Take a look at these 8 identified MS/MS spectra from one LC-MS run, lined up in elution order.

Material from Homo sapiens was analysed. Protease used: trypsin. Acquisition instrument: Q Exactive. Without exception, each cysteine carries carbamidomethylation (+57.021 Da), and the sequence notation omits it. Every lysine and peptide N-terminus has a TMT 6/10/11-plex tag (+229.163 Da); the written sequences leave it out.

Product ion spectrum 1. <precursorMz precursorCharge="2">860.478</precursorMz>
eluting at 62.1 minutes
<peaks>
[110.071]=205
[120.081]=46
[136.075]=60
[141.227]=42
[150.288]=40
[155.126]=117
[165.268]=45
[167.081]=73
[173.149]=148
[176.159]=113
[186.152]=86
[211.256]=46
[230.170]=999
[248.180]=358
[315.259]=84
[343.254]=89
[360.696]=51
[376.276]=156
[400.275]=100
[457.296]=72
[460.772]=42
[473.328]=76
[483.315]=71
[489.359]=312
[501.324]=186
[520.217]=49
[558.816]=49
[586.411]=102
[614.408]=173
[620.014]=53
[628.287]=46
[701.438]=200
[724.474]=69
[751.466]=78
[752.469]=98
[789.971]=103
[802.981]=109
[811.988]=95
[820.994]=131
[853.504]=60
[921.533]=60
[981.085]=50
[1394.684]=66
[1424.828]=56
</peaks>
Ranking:
* IGTLHTS(+79.97)PDLK (85%)
* IGTLHT(+79.97)SPDLK (15%)
Assignments (best match): 110.071 [imm(H)], 230.170 [cleaved tag], 315.259 [a1], 343.254 [b1], 376.276 [y1], 400.275 [b2], 473.328 [a3], 483.315 [b3-H2O], 489.359 [y2], 501.324 [b3], 586.411 [a4], 614.408 [b4], 701.438 [y4], 751.466 [b5], 921.533 [b7-H3PO4]

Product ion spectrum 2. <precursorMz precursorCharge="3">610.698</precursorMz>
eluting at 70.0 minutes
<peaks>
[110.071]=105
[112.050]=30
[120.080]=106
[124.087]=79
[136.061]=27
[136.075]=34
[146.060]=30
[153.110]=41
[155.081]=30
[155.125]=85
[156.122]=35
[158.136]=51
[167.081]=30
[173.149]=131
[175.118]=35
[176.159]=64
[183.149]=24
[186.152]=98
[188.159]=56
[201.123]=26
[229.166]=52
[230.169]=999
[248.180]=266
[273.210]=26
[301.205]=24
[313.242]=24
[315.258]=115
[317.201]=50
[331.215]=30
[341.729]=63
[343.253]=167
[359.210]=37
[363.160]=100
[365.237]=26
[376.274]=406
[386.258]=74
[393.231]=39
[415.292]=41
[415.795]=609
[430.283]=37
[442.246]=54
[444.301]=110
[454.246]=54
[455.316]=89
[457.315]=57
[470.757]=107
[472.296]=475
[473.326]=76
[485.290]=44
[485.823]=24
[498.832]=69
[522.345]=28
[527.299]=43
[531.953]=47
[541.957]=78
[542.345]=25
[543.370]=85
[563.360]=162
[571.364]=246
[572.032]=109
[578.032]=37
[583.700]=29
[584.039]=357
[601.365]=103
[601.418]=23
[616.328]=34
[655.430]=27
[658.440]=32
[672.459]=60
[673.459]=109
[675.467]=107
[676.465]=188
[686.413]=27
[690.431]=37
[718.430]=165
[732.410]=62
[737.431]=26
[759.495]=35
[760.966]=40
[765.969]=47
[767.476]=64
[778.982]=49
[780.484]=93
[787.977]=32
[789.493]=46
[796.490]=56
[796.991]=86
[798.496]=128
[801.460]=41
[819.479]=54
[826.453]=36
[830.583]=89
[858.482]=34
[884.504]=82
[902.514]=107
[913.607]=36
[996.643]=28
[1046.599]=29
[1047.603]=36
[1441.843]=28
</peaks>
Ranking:
* LEVFTT(+79.97)PKK (99%)
Assignments: 120.080 [imm(F)], 230.169 [cleaved tag], 315.258 [a1], 343.253 [b1], 376.274 [y1], 415.795 [y3^2], 444.301 [a2], 457.315 [y4-H3PO4^2], 472.296 [b2], 543.370 [a3], 571.364 [b3], 578.032 [prec-H3PO4^3], 718.430 [b4], 819.479 [b5], 830.583 [y3], 902.514 [b6-H3PO4]

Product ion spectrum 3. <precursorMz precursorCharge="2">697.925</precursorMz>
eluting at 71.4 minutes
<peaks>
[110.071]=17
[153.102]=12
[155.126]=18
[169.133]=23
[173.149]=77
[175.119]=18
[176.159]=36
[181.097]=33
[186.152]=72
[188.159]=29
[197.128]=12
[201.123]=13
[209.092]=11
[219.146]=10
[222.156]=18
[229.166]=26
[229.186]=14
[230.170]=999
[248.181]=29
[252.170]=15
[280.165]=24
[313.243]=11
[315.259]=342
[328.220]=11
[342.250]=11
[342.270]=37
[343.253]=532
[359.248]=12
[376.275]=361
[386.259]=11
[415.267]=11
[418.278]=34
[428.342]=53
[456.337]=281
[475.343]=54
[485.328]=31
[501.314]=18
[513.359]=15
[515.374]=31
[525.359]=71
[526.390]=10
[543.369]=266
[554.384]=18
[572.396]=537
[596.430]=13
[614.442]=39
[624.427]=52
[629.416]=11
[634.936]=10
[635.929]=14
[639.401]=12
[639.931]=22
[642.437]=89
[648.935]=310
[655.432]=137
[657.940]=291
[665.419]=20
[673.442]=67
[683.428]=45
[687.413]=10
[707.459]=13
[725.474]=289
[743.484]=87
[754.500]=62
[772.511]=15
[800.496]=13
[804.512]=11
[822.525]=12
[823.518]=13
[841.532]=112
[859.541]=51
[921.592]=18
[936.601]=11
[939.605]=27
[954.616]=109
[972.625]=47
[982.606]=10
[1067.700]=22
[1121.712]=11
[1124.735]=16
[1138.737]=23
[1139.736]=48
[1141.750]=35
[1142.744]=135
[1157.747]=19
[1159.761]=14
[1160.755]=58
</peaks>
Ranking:
* IISVT(+79.97)PVK (99%)
Assignments: 169.133 [int(PV-CO)], 197.128 [int(PV)], 201.123 [int(IS)], 230.170 [cleaved tag], 315.259 [a1], 328.220 [y4-H3PO4^2], 343.253 [b1], 359.248 [y1-NH3], 376.275 [y1], 428.342 [a2], 456.337 [b2], 475.343 [y2], 515.374 [a3], 525.359 [b3-H2O], 543.369 [b3], 554.384 [y3-H2O], 572.396 [y3], 614.442 [a4], 624.427 [b4-H2O], 642.437 [b4], 648.935 [prec-H3PO4^2], 655.432 [y4-H3PO4], 725.474 [b5-H3PO4], 754.500 [y5-H3PO4], 822.525 [b6-H3PO4], 841.532 [y6-H3PO4], 921.592 [b7-H3PO4], 954.616 [y7-H3PO4]

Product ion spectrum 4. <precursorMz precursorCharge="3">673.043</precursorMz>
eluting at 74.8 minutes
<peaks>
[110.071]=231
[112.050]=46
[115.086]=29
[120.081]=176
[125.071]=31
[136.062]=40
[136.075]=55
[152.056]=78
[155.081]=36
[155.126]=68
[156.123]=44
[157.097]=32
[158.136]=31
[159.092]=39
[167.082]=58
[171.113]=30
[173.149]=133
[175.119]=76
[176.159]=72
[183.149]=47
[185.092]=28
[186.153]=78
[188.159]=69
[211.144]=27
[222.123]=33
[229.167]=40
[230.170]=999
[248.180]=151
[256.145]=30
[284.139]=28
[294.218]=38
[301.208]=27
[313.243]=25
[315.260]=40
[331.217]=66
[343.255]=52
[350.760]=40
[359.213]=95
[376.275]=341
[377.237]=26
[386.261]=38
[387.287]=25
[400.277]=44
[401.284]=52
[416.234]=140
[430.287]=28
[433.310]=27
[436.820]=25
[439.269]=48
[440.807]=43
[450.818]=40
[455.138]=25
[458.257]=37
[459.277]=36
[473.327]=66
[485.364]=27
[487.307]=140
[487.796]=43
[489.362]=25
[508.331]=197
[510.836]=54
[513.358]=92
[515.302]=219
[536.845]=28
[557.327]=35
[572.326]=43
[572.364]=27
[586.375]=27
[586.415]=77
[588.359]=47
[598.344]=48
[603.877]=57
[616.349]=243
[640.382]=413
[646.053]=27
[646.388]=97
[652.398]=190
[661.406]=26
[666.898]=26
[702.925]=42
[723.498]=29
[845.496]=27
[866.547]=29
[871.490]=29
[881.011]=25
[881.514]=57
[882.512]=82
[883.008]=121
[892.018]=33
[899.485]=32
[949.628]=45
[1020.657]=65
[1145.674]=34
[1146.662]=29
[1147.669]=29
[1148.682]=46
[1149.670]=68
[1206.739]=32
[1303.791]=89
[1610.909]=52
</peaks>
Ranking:
* EGVTPWAS(+79.97)FKK (99%)
Assignments: 120.081 [imm(F)], 159.092 [imm(W)], 230.170 [cleaved tag], 331.217 [a1], 359.213 [b1], 376.275 [y1], 416.234 [b2], 440.807 [y3^2], 487.307 [a3], 510.836 [y5-H3PO4^2], 515.302 [b3], 588.359 [a4], 598.344 [b4-H2O], 603.877 [y6-H3PO4^2], 616.349 [b4], 640.382 [prec-H3PO4^3], 652.398 [y7-H3PO4^2], 702.925 [y8-H3PO4^2], 871.490 [a6], 899.485 [b6], 949.628 [y4-H3PO4], 1020.657 [y5-H3PO4], 1206.739 [y6-H3PO4], 1303.791 [y7-H3PO4]

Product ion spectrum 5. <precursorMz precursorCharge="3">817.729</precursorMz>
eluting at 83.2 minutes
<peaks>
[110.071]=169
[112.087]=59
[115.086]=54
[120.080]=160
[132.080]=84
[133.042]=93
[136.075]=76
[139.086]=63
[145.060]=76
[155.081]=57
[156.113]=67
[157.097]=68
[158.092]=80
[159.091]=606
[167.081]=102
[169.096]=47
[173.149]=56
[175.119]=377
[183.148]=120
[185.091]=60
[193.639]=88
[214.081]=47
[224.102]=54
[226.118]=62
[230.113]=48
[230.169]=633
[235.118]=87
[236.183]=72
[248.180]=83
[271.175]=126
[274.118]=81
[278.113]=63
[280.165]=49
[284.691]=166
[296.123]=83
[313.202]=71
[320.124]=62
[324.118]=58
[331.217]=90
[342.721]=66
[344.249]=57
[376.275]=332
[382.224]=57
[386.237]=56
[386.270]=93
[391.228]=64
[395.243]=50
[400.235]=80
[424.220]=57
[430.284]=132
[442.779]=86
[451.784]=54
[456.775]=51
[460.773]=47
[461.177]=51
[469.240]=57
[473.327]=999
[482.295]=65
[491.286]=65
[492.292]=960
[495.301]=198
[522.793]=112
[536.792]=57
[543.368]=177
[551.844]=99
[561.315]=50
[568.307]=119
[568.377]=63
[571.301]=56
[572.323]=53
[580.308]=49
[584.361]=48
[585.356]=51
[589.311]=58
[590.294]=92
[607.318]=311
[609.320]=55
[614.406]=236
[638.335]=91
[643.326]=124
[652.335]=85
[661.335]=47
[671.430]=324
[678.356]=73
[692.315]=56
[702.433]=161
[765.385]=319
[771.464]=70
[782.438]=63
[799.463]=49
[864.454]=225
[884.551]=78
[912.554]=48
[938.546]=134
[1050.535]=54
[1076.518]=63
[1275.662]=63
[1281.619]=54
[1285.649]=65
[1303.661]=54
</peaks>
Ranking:
* RLS(+79.97)GSSLCSGSWVSADGFLR (98%)
Assignments: 112.087 [imm(R-NH3)], 120.080 [imm(F)], 133.042 [imm(C(cam))], 158.092 [y1-NH3], 159.091 [imm(W)], 175.119 [y1], 193.639 [b1^2], 230.169 [cleaved tag], 271.175 [y2-NH3], 284.691 [b3-H3PO4^2], 313.202 [b4-H3PO4^2], 320.124 [int(DGF)], 386.270 [b1], 400.235 [b6-H3PO4^2], 424.220 [y8-NH3^2], 456.775 [b7-H3PO4^2], 492.292 [y4], 536.792 [b8-H3PO4^2], 568.377 [b3-H3PO4], 580.308 [b9-H3PO4^2], 589.311 [y5-H2O], 590.294 [y5-NH3], 607.318 [y5], 652.335 [b11-H3PO4^2], 678.356 [y6], 692.315 [b11-H2O^2], 765.385 [y7], 799.463 [b6-H3PO4], 864.454 [y8], 1050.535 [y9], 1281.619 [y12], 1303.661 [b11-H3PO4]

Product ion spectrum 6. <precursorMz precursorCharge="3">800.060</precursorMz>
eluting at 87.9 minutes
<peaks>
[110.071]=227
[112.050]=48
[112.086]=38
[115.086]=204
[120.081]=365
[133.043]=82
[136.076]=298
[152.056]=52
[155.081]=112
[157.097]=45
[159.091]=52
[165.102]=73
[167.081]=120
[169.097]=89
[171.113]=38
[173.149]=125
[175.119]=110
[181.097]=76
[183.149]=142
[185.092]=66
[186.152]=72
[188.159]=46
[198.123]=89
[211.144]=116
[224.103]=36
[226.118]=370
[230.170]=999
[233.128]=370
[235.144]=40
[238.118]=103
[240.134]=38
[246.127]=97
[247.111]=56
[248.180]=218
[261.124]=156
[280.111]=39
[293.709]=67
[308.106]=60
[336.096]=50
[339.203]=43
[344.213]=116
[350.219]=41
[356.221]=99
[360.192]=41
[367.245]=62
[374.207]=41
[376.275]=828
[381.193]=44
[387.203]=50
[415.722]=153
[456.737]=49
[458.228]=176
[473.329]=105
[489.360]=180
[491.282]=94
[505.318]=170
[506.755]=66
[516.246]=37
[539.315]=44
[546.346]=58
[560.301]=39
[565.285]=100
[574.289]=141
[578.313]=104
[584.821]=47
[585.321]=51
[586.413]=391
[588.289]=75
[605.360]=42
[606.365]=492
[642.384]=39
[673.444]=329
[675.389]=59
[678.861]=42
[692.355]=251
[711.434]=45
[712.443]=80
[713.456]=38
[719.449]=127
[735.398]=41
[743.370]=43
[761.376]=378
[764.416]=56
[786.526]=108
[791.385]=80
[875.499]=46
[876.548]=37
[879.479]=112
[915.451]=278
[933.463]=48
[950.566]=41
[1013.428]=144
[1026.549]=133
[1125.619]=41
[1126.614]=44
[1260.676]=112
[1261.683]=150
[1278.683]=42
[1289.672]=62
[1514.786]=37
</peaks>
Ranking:
* NFSNS(+79.97)PGPYVFCITEK (99%)
Assignments: 120.081 [imm(F)], 133.043 [imm(C(cam))], 136.076 [imm(Y)], 230.170 [cleaved tag], 344.213 [b1], 360.192 [int(PYV)], 376.275 [y1], 491.282 [b2], 505.318 [y2], 560.301 [b3-H2O], 578.313 [b3], 606.365 [y3], 692.355 [b4], 719.449 [y4], 761.376 [b5-H3PO4], 879.479 [y5], 915.451 [b7-H3PO4], 1013.428 [b7], 1026.549 [y6], 1125.619 [y7], 1126.614 [y7 13C]

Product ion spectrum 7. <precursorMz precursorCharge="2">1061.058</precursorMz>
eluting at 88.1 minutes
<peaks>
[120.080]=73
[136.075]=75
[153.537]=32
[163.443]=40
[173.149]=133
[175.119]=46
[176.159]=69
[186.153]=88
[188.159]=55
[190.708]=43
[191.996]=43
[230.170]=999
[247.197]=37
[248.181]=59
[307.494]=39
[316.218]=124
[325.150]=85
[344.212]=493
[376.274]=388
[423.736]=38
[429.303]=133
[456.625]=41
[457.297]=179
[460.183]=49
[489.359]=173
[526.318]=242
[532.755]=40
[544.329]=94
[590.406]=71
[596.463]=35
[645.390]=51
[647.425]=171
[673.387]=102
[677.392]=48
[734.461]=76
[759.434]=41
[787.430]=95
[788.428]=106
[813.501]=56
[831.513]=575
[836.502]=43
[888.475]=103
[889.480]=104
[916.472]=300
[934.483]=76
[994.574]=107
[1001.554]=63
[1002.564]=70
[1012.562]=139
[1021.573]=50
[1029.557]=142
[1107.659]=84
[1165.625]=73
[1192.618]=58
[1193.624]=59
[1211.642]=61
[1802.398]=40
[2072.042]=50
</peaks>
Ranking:
* NLS(+79.97)FNELYPSGTLK (99%)
Assignments: 120.080 [imm(F)], 136.075 [imm(Y)], 230.170 [cleaved tag], 316.218 [a1], 344.212 [b1], 376.274 [y1], 429.303 [a2], 457.297 [b2], 489.359 [y2], 526.318 [b3-H3PO4], 590.406 [y3], 647.425 [y4], 673.387 [b4-H3PO4], 734.461 [y5], 787.430 [b5-H3PO4], 813.501 [y6-H2O], 831.513 [y6], 916.472 [b6-H3PO4], 994.574 [y7], 1029.557 [b7-H3PO4], 1107.659 [y8], 1192.618 [b8-H3PO4], 1193.624 [b8-H3PO4 13C]

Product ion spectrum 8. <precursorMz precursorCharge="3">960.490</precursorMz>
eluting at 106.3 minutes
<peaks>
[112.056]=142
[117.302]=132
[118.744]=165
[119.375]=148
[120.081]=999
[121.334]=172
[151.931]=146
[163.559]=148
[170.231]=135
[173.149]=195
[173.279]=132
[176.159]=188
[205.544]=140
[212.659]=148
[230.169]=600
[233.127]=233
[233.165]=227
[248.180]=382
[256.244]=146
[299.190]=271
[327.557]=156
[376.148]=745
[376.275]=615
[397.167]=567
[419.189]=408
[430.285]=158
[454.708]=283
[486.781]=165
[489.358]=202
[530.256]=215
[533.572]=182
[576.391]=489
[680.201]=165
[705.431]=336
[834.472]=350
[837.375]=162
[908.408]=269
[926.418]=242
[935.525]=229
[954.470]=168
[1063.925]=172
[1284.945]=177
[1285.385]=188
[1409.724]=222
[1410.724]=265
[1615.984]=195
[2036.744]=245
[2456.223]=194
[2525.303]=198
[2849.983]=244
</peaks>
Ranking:
* S(+79.97)PPYTAFLGNLPYDVTEESIK (85%)
* SPPY(+79.97)TAFLGNLPYDVTEESIK (5%)
Assignments (best match): 120.081 [imm(F)], 230.169 [cleaved tag], 376.148 [int(PYD)], 376.275 [y1], 397.167 [b1], 489.358 [y2], 530.256 [int(PPYTA)], 576.391 [y3], 705.431 [y4], 834.472 [y5], 837.375 [b5-H2O], 908.408 [b6-H2O], 926.418 [b6], 935.525 [y6], 1409.724 [y10], 1410.724 [y10 13C]